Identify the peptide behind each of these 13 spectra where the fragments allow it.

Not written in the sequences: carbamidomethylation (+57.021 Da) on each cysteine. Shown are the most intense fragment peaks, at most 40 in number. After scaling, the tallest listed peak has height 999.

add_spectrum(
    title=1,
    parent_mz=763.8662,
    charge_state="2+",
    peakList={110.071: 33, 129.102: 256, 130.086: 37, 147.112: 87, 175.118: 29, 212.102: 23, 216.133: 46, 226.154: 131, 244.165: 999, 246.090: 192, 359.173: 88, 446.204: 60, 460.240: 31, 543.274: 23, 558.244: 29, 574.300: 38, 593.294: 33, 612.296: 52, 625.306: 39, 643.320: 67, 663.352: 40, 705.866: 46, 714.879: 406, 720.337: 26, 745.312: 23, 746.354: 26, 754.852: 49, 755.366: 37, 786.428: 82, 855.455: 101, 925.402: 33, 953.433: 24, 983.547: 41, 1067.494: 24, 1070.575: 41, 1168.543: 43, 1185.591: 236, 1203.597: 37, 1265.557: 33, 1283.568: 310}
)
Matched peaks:
147.112  y1 +K
244.165  y2 +P
460.240  y4 +TD
786.428  y7 +PTK
953.433  y8 +S[Phospho]
246.090  b2 +MN
359.173  b3 +L
446.204  b4 +S
574.300  b5 +K
1067.494  b9
1168.543  b10 +T
1283.568  b11 +D
129.102  y1-H2O
130.086  y1-NH3
226.154  y2-H2O
855.455  y8-H3PO4
983.547  y9-H3PO4
643.320  b6-H3PO4
1070.575  b10-H3PO4
1185.591  b11-H3PO4
1265.557  b11-H2O
593.294  b11-H3PO4²⁺
714.879  precursor-H3PO4²⁺
754.852  precursor-H2O²⁺
216.133  int(SK)
543.274  int(PTKTD)
755.366  precursor-H2O²⁺ isotope
Shortlist:
1. MNLSKS[Phospho]PTKTDPK 99%

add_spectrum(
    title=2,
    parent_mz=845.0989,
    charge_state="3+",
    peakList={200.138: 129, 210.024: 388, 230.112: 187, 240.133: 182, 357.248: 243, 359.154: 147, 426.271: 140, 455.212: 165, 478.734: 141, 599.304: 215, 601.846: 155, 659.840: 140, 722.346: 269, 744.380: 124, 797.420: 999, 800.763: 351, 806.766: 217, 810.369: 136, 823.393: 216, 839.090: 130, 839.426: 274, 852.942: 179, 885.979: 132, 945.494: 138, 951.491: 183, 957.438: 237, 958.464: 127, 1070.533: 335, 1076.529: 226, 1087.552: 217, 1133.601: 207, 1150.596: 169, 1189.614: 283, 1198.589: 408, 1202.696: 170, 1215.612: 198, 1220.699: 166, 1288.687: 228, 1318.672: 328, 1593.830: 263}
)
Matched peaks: no assignments
Shortlist: unknown

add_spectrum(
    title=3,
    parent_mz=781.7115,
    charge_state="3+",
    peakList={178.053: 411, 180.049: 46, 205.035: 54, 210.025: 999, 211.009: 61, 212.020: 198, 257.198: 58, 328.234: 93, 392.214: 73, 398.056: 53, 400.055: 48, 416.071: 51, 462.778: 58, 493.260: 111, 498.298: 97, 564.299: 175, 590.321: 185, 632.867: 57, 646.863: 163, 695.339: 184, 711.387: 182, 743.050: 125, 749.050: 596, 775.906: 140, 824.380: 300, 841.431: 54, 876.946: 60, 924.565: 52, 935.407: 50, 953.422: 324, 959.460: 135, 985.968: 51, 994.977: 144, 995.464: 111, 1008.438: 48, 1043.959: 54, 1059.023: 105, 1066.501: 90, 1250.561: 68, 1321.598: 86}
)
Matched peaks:
392.214  y4
493.260  y5 +T
564.299  y6 +A
695.339  y7 +M
824.380  y8 +E
953.422  y9 +E
1066.501  y10 +L
1008.438  y18²⁺
1043.959  y19²⁺ +A
257.198  b2 +KK
328.234  b3 +A
462.778  b8²⁺
498.298  b9²⁺ +A
935.407  y9-H2O
1250.561  y12-H3PO4
1321.598  y13-H3PO4
959.460  y18-H3PO4²⁺
994.977  y19-H3PO4²⁺
1059.023  y20-H3PO4²⁺
590.321  b11-H3PO4²⁺
646.863  b12-H3PO4²⁺
711.387  b13-H3PO4²⁺
775.906  b14-H3PO4²⁺
841.431  b15-H3PO4²⁺
876.946  b16-H3PO4²⁺
749.050  precursor-H3PO4³⁺
995.464  y19-H3PO4²⁺ isotope
Shortlist:
1. KKAPKEELAS[Phospho]DLEEMATSSAK 99%

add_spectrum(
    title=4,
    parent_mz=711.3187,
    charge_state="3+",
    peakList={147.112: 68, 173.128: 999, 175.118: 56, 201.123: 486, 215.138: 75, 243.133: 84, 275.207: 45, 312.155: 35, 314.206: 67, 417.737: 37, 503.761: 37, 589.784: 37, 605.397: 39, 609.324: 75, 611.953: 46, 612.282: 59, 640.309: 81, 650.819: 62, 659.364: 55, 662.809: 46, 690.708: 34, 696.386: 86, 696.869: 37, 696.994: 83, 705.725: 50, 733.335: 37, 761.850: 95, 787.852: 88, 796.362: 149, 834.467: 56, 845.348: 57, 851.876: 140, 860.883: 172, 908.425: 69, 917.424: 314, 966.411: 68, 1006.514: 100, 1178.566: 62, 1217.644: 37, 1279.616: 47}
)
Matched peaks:
147.112  y1 +K
275.207  y2 +K
605.397  y5 +TTK
834.467  y7 +ND
417.737  y7²⁺
1006.514  y9 +GD
503.761  y9²⁺
1178.566  y11 +GD
589.784  y11²⁺
1279.616  y12 +T
640.309  y12²⁺
733.335  y14²⁺ +GE
761.850  y15²⁺ +G
845.348  y16²⁺ +S[Phospho]
966.411  y18²⁺ +LE
201.123  b2 +TV
314.206  b3 +L
796.362  y16-H3PO4²⁺
860.883  y17-H3PO4²⁺
917.424  y18-H3PO4²⁺
173.128  a2
215.138  int(LE-CO)
243.133  int(LE)
Shortlist:
1. TVLES[Phospho]GGETGDGDNDTTKKK 99%

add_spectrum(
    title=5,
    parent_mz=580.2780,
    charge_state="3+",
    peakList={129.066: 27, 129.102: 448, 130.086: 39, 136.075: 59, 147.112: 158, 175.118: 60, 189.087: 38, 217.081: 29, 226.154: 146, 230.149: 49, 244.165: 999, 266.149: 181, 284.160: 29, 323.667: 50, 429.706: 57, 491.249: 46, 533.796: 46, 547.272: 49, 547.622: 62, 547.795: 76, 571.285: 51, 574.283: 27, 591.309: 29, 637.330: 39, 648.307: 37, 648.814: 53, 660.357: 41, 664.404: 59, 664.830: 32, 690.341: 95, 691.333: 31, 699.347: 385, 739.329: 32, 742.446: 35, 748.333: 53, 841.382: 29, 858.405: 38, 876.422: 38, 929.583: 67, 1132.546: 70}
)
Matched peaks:
147.112  y1 +K
244.165  y2 +P
547.272  y5 +STD
660.357  y6 +I
876.422  y8 +SE
748.333  b13²⁺
129.102  y1-H2O
130.086  y1-NH3
226.154  y2-H2O
858.405  y8-H2O
429.706  y8-H2O²⁺
266.149  b3-H3PO4
637.330  b6-H3PO4
491.249  b9-H3PO4²⁺
547.795  b10-H3PO4²⁺
591.309  b11-H3PO4²⁺
699.347  b13-H3PO4²⁺
739.329  b13-H2O²⁺
547.622  precursor-H3PO4³⁺
574.283  precursor-H2O³⁺
189.087  int(ST)
217.081  int(SE)
Shortlist:
1. S[Phospho]PVKQDKSEISTDPK 95%

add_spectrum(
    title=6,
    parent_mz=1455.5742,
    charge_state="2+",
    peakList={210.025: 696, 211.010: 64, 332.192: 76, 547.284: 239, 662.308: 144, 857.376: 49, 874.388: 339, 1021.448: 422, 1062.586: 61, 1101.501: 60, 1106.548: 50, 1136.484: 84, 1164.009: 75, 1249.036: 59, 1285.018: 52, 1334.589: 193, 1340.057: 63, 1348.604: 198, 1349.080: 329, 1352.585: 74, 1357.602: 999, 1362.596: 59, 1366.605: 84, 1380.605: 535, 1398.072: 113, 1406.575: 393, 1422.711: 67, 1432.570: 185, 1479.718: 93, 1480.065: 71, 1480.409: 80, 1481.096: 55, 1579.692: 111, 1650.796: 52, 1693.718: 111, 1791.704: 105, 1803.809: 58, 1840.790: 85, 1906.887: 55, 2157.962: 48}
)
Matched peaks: no assignments
Shortlist: unassigned

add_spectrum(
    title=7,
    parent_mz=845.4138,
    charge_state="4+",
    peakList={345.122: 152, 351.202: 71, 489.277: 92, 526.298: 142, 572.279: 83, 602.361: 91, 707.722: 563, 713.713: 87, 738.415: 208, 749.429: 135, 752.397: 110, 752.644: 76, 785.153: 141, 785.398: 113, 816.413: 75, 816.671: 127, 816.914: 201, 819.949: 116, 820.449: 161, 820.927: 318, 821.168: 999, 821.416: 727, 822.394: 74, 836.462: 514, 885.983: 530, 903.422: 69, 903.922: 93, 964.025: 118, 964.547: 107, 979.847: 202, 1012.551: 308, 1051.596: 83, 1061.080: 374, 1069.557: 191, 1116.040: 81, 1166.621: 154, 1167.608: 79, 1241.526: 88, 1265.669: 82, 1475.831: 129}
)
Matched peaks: no assignments
Shortlist: unassigned

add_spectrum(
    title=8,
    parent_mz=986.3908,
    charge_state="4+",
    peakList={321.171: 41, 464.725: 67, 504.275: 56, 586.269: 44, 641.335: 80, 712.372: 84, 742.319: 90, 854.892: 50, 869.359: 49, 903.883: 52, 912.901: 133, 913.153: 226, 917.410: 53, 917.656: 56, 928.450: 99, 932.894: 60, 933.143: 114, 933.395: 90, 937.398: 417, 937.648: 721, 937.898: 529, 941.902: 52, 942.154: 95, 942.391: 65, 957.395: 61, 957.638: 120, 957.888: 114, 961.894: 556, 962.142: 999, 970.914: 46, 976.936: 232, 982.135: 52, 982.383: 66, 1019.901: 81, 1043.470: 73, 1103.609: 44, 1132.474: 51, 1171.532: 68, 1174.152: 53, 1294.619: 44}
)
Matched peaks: no assignments
Shortlist: none found

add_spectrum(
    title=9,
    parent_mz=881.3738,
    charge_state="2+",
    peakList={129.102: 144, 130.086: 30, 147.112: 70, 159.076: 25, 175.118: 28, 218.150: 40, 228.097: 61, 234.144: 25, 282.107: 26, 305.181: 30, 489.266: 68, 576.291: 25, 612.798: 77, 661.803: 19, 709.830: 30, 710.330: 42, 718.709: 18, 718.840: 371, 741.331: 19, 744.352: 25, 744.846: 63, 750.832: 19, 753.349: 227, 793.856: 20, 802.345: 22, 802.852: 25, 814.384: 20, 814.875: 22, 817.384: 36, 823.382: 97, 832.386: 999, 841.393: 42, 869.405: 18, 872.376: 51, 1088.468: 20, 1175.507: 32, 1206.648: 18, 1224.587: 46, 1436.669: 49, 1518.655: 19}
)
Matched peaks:
147.112  y1 +K
218.150  y2 +A
305.181  y3 +S
489.266  y5 +PS
576.291  y6 +S
1224.587  y11
612.798  y11²⁺
1436.669  y13 +PD
718.840  y13²⁺
802.345  y14²⁺ +S[Phospho]
159.076  b2 +SA
129.102  y1-H2O
130.086  y1-NH3
661.803  y12-NH3²⁺
709.830  y13-H2O²⁺
710.330  y13-NH3²⁺
753.349  y14-H3PO4²⁺
228.097  b3-H3PO4
1088.468  b10-H3PO4
1175.507  b11-H3PO4
832.386  precursor-H3PO4²⁺
872.376  precursor-H2O²⁺
802.852  y14²⁺ isotope
Shortlist:
1. SAS[Phospho]PDYNRTNSPSSAK 99%

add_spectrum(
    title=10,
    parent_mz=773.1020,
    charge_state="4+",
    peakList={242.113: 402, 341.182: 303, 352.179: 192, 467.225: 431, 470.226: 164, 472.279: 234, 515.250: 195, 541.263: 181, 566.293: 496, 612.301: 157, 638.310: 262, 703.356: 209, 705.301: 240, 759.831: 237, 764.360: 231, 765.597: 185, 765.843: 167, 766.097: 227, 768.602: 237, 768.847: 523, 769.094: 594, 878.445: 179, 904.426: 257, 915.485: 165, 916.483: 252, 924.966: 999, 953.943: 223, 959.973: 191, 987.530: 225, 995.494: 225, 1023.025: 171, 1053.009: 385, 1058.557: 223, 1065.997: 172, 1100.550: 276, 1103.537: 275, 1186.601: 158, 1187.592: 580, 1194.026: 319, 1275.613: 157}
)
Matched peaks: no assignments
Shortlist: unidentified

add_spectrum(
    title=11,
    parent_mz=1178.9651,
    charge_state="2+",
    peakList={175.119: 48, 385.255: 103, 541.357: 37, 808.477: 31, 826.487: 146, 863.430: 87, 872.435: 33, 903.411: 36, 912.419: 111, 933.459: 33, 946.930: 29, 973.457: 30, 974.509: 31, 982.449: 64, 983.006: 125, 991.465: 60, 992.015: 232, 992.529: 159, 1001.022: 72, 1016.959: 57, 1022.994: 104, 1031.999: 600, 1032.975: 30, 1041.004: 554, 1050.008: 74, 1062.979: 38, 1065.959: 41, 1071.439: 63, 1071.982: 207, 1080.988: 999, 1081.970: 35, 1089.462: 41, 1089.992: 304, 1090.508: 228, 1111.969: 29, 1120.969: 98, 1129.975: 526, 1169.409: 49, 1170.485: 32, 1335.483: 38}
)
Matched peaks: no assignments
Shortlist: unassigned

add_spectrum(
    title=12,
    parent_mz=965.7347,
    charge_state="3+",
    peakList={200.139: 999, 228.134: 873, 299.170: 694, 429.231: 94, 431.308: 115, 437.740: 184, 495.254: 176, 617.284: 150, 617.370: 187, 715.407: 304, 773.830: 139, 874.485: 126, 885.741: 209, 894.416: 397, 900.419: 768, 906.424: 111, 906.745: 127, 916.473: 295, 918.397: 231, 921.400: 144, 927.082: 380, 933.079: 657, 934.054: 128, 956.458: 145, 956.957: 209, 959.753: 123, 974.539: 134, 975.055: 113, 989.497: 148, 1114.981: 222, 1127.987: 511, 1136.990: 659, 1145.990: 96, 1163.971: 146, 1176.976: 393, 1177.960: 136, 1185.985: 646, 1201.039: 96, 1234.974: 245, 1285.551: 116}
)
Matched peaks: no assignments
Shortlist: unknown

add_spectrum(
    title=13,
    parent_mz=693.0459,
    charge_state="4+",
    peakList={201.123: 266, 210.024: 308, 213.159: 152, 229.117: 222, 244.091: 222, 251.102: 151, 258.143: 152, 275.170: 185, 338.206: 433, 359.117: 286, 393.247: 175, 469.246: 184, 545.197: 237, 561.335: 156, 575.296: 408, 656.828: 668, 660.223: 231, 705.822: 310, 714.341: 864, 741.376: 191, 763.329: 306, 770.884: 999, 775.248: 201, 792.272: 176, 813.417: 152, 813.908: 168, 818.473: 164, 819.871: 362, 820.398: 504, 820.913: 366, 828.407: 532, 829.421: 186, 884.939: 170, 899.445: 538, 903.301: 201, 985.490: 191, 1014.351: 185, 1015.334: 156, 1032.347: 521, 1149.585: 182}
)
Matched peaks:
275.170  y2 +QK
561.335  y5 +SAK
818.473  y7 +KE
705.822  y11²⁺
763.329  y12²⁺ +D
819.871  y13²⁺ +L
244.091  b3 +ADG
359.117  b4 +D
545.197  b5 +W
660.223  b6 +D
775.248  b7 +D
903.301  b8 +Q
1032.347  b9 +E
258.143  y2-NH3
1149.585  y10-H3PO4
575.296  y10-H3PO4²⁺
656.828  y11-H3PO4²⁺
714.341  y12-H3PO4²⁺
770.884  y13-H3PO4²⁺
884.939  y15-H3PO4²⁺
1014.351  b9-H2O
1015.334  b9-NH3
201.123  int(EV-CO)
213.159  int(VL)
229.117  int(EV)
Shortlist:
1. ADGDWDDQEVLDYFS[Phospho]DKESAKQK 98%

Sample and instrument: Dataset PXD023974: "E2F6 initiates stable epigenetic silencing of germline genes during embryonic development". Sample origin: Mus musculus. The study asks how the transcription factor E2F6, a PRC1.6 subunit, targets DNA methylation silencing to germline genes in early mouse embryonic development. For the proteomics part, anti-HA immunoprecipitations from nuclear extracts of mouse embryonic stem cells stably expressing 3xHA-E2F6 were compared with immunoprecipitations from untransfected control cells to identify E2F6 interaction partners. The instrument used was Q Exactive Plus.